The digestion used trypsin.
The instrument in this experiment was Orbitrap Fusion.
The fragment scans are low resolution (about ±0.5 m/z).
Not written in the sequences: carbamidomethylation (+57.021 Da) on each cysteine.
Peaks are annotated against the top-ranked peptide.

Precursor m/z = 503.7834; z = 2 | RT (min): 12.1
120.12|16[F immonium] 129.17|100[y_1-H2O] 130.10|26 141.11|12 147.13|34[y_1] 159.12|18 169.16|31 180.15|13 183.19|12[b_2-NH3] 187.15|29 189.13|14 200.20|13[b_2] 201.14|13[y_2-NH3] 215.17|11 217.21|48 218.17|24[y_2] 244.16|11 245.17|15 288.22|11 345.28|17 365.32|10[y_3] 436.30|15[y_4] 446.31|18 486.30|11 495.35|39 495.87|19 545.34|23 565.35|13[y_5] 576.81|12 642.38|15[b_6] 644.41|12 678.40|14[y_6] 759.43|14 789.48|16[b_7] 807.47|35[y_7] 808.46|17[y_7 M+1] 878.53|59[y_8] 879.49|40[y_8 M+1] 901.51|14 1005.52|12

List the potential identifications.
KAELEAFAK
ID confidence: 99%

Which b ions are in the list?
b2, b6 and b7.

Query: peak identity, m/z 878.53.
m/z 878.53 is due to y_8, that is, the last 8 residues (AELEAFAK), charge 1+.